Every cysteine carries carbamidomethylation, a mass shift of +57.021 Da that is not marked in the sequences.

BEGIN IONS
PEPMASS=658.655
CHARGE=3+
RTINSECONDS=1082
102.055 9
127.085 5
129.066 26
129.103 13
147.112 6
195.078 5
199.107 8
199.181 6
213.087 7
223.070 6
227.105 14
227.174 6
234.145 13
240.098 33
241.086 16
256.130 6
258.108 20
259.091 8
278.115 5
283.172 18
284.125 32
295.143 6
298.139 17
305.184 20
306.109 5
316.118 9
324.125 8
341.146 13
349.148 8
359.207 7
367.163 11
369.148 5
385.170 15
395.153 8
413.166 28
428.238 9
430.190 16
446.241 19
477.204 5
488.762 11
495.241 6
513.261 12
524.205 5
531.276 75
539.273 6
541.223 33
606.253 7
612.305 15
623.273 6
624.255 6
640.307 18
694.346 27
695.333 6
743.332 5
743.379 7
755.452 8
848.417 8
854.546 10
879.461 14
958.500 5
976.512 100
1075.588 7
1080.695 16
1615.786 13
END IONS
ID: EQTPGEEQVPGKYPEASK, almost certain, 99%
Formula: C85H132N22O32
Theoretical neutral mass: 1972.9378 Da
Matched intensity: 67%
Backbone bonds with an ion: 10 of 17
Measured neutral mass: 1972.943 Da
Order not shown by the fragments: E1-Q2, P4-Q8, G11-K12, P14-E15
Assigned peaks:
ion	m/z
a1+	102.055
y1-H2O+	129.103
y1+	147.112
internal-TP	199.107
internal-PE	227.105
y2+	234.145
b2-H2O+	240.098
b2-NH3+	241.086
internal-TPG	256.130
b2+	258.108
internal-EE	259.091
internal-PGE	284.125
internal-PEA	298.139
y3+	305.184
b3-H2O+	341.146
internal-TPGE	385.170
internal-PGEE	413.166
internal-PGKY	446.241
y9++	488.762
y5-H2O+	513.261
y5+	531.276
y15+++	539.273
internal-PGEEQ	541.223
b6-H2O+	624.255
y6+	694.346
y8+	879.461
y9-H2O+	958.500
y9+	976.512
y10+	1075.588
y15+	1615.786

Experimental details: The origin of the sample is Oryctolagus cuniculus. The sample: strain: paternal line R; material: seminal plasma; extract: 1D SDS-PAGE gel slices, in-gel trypsin digest. Cleavage enzyme: trypsin. Instrument of acquisition: TripleTOF 5600.